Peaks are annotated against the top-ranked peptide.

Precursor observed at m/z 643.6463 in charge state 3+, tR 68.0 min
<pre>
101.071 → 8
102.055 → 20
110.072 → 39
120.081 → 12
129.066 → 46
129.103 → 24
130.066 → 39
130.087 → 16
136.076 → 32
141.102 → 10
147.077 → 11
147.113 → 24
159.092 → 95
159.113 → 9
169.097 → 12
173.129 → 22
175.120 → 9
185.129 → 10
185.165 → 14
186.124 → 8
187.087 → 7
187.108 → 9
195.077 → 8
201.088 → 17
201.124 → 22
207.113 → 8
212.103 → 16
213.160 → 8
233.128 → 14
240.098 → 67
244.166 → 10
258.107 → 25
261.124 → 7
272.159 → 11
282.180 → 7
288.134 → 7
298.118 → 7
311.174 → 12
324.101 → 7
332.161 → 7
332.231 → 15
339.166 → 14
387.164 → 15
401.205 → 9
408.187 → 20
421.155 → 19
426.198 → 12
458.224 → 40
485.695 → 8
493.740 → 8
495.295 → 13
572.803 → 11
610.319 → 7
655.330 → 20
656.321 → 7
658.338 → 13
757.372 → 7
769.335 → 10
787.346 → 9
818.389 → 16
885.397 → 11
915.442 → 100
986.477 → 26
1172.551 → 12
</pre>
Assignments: 101.071 (imm(Q)); 102.055 (a1+); 129.103 (y1-H2O+); 130.087 (y1-NH3+); 136.076 (imm(Y)); 141.102 (internal AP-CO); 147.113 (y1+); 159.092 (imm(W)); 159.113 (internal VS-CO); 169.097 (internal AP); 173.129 (internal SL-CO); 185.129 (internal LA); 187.108 (internal VS); 201.088 (internal AE); 201.124 (internal SL); 233.128 (internal PY-CO); 240.098 (b2-H2O+); 258.107 (b2+); 261.124 (internal PY); 272.159 (internal SLA); 324.101 (internal YC[Carbamidomethyl]); 332.161 (internal APY); 332.231 (y2+); 339.166 (b3-H2O+); 387.164 (internal AEW); 401.205 (internal SLAE); 421.155 (internal PYC[Carbamidomethyl]); 426.198 (b4-H2O+); 458.224 (y6++); 493.740 (y7++); 495.295 (y3+); 610.319 (b6-H2O+); 655.330 (y4+); 757.372 (b7+); 769.335 (internal PYC[Carbamidomethyl]YK[Carbamidomethyl]); 818.389 (y5+); 915.442 (y6+); 986.477 (y7+); 1172.551 (y8+)
Possible peptides: {"EQVSLAEWAPYC[Carbamidomethyl]YK[Carbamidomethyl]K": "90%"}
PTMs: carbamidomethylation on C12 and carbamidomethylation on K14
Molecular formula: C88H129N21O26S
Precursor neutral mass: 1927.917 Da
Stretches of unproven order: E1-Q2, V3-E7

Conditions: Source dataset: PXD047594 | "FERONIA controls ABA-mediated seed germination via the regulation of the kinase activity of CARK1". This one is from Arabidopsis thaliana. The proteins were cleaved with trypsin. The mass spectrometer used was Q Exactive HF, with HCD as the fragmentation method.